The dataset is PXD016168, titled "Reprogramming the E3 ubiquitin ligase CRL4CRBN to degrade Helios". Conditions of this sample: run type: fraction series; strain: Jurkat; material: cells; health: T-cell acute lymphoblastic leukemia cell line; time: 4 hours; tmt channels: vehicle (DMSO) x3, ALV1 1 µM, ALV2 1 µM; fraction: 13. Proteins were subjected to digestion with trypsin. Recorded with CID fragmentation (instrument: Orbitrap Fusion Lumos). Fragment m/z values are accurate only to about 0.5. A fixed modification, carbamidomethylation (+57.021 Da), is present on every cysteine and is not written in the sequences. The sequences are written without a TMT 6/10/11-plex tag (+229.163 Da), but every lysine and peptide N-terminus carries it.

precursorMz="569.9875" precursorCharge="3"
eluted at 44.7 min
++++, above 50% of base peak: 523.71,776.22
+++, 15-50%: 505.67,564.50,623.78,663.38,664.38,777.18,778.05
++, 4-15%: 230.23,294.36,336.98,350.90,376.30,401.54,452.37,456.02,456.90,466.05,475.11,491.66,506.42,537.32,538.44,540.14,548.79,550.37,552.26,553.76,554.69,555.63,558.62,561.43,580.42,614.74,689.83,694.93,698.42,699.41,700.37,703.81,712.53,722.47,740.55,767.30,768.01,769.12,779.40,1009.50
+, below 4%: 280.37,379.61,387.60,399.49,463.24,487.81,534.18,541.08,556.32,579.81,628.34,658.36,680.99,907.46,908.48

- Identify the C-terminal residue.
  Arginine (R)

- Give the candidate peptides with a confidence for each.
  KLTEDLSCQR (very high)

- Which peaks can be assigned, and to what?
    350.90 b2(2+)
  401.54 b3(2+)
  463.24 y3
  466.05 b4(2+)
  523.71 b5(2+)
  561.43 y9(2+)
  579.81 b6(2+)
  623.78 b7(2+)
  663.38 y5
  767.30 b9(2+)
  907.46 y7